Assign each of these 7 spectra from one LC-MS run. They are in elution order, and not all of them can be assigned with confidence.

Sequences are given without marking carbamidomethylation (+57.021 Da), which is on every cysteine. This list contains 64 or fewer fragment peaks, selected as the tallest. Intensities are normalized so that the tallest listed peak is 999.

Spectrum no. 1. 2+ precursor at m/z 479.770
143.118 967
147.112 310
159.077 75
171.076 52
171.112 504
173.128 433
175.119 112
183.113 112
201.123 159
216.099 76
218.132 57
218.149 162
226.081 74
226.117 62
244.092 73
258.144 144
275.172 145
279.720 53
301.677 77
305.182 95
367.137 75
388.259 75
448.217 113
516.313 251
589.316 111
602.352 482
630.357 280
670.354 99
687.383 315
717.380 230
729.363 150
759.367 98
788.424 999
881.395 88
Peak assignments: none
Best match: not identified

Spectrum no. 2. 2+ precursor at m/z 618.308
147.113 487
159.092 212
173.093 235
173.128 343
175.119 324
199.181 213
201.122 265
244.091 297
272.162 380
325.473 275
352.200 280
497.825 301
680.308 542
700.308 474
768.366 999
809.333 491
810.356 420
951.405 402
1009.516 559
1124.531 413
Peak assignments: none
Best match: not identified

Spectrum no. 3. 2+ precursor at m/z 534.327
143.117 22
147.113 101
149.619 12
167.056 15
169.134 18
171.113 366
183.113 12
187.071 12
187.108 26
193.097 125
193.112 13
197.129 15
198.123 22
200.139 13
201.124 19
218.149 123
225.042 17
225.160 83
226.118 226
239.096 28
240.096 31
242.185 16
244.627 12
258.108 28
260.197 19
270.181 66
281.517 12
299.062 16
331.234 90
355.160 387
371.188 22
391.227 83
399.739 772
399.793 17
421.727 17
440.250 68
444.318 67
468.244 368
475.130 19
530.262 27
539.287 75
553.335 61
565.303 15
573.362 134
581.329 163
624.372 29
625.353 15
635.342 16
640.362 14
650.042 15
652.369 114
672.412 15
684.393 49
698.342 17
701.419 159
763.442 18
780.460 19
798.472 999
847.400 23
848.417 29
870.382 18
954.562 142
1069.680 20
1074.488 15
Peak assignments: y1 +K 147.113, y2 +A 218.149, y3 +I 331.234, y4 +I 444.318, y5 +E 573.362, y6 +Q 701.419, y7 +P 798.472, y7²⁺ 399.739, y9 +GV 954.562, b2 +IG 171.113, b3 +V 270.181, y2-H2O 200.139, y2-NH3 201.124, y6-NH3 684.393, y7-H2O 780.460, y7-NH3²⁺ 391.227, a2 143.117, a3 242.185, VP-CO internal 169.134, VP internal 197.129, PQ-CO internal 198.123, PQ internal 226.118, QE-H2O internal 240.096, QE internal 258.108, PQE internal 355.160, PQEI internal 468.244, PQEII internal 581.329, PQEIIA internal 652.369
Best match: IGVPQEIIAK (0.90)

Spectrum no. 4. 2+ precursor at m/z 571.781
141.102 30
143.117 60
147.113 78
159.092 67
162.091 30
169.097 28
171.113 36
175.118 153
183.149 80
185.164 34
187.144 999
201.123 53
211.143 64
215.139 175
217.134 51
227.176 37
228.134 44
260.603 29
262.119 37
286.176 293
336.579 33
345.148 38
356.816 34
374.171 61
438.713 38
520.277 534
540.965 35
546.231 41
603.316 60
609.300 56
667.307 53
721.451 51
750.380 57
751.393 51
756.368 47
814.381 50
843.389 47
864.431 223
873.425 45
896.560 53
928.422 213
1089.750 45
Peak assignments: y1 +K 147.113, y4 +PFE 520.277, y5 +M[Oxidation] 667.307, y6 +F 814.381, y7 +N 928.422, b2 +TL 215.139, y5-CH4SO 603.316, y6-CH4SO 750.380, a2 187.144, LN internal 228.134, NF internal 262.119, PFE internal 374.171
Best match: TLNFM[Oxidation]PFEK (0.75) / TLNYMPFEK (0.05)
The evidence is split between these peptides.

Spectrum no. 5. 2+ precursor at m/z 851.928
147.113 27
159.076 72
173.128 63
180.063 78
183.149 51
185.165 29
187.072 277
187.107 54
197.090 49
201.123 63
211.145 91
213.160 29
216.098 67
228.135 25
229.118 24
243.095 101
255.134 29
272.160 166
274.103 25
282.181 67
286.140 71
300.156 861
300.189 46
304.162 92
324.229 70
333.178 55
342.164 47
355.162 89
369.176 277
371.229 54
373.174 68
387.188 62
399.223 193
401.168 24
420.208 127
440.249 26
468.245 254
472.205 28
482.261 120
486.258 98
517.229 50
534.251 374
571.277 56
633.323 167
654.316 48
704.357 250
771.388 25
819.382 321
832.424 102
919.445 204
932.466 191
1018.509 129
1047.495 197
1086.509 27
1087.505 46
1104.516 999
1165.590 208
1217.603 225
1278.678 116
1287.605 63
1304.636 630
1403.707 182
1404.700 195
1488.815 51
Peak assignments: none
Best match: unidentified
Several fragments fit a peptide of similar m/z: NTPIIFVSGAATIDER (2+, m/z 852.45): b2 216.098, y2 304.162, y5 633.323, y6 704.357, y9 919.445, y11 1165.590, y14 1488.815

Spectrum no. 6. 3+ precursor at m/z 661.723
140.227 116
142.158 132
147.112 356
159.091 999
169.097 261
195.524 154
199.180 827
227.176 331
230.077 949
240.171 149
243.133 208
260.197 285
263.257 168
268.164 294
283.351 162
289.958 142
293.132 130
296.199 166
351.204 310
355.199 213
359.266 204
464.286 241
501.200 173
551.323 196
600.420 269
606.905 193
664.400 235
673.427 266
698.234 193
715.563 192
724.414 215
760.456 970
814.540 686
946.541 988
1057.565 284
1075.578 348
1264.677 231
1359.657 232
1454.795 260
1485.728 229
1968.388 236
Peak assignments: y1 +K 147.112, y2 +L 260.197, y3 +V 359.266, y6 +TNV 673.427, y7 +S 760.456, y8 +W 946.541, y9 +E 1075.578, b2 +LL 227.176, y9-H2O 1057.565, b3-H2O 296.199, b5-H2O 464.286, b7-H2O 664.400, a2 199.180, PA internal 169.097, LE internal 243.133, PAV internal 268.164, SPAV internal 355.199, imm W 159.091
Best match: LLSPAVTILEWSTNVVLK (0.90)

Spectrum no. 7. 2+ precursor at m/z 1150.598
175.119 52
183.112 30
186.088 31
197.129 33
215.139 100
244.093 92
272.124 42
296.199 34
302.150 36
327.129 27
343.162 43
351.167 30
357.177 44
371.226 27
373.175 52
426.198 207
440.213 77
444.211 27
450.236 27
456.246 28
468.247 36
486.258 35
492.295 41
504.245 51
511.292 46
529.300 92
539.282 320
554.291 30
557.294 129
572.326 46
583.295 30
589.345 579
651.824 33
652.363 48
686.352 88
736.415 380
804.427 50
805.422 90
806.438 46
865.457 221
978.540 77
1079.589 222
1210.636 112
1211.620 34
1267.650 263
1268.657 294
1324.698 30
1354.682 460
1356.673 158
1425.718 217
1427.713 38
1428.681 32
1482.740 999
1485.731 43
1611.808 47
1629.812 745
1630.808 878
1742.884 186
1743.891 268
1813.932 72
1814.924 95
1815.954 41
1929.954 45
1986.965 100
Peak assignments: none
Best match: no reliable match

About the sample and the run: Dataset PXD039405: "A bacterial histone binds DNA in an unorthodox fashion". Conditions of this sample: organism: Bdellovibrio bacteriovorus; material: cells; extract: whole cell extract; method: Q Exactive, HCD, 120 min gradient. Protein cleavage by trypsin. The technique used to fragment the peptides was HCD.